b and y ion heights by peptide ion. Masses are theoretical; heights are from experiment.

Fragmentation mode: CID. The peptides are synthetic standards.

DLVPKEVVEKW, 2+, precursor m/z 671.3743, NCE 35
205.10	26	y1
229.12	249	b2
277.17	1	b5^2+
328.19	98	b3
333.19	90	y2
391.23	2	b7^2+
425.24	5	b4
459.26	27	y7^2+
462.23	49	y3
505.28	1	b9^2+
507.78	887	y8^2+
553.33	171	b5
557.32	268	y9^2+
561.30	58	y4
569.33	10	b10^2+
613.86	193	y10^2+
660.37	36	y5
682.38	301	b6
781.45	67	b7
789.41	80	y6
880.51	80	b8
917.51	30	y7
1009.56	126	b9
1014.56	999	y8
1113.63	34	y9
1137.65	129	b10

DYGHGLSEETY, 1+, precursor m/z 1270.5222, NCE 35
412.17	3	y3
473.18	110	b4
530.20	150	b5
541.21	15	y4
628.25	7	y5
643.28	583	b6
730.32	178	b7
741.33	14	y6
798.35	101	y7
859.36	379	b8
935.41	392	y8
988.40	999	b9
992.43	416	y9
1089.45	804	b10
1155.50	709	y10

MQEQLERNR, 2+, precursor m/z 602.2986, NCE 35
175.12	13	y1
260.11	38	b2
289.16	25	y2
344.20	8	y5^2+
389.15	18	b3
408.23	95	y6^2+
445.26	55	y3
458.22	13	b7^2+
472.75	21	y7^2+
515.24	33	b8^2+
517.21	44	b4
536.78	42	y8^2+
574.31	999	y4
630.29	12	b5
687.39	18	y5
759.33	20	b6
815.45	14	y6
915.44	19	b7
944.49	6	y7
1029.48	50	b8
1072.55	2	y8

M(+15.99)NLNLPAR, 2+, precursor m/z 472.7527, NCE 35
175.12	46	y1
246.16	37	y2
262.09	234	b2
285.67	2	y5^2+
342.21	9	y6^2+
343.21	999	y3
375.17	445	b3
399.24	10	y7^2+
456.29	345	y4
489.21	130	b4
570.34	770	y5
602.30	529	b5
683.42	314	y6
699.35	15	b6
770.39	22	b7
797.46	55	y7